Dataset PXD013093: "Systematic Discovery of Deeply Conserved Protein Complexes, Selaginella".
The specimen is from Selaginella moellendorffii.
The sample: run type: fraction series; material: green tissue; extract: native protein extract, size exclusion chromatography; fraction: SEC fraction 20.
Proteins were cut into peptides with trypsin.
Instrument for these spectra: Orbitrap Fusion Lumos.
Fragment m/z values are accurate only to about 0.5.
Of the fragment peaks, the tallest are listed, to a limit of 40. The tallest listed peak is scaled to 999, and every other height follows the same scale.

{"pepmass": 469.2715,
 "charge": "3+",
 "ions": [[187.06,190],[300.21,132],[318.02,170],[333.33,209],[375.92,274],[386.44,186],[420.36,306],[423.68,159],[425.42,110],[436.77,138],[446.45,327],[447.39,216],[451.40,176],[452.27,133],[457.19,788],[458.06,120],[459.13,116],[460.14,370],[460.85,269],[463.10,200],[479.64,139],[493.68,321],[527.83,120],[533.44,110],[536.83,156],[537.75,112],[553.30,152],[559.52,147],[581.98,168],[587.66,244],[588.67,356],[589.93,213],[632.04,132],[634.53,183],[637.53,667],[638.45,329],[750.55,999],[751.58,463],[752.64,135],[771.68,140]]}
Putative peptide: AIFLDLVTMRAR
Assignment confidence: fairly confident, 90%
Modified residues: none
Elemental formula: C63H108N18O16S
Calculated mass: 1404.7911 Da
Precursor mass error: +1.1 ppm
Intensity explained: 8%
Bonds covered: 3 of 11
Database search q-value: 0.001
Residues the ladder does not order: A1-D5, L6-V7, M9-R12
Peak assignments: b9-H2O++ = 493.68, y5 = 634.53, y7++ = 423.68, y4 = 533.44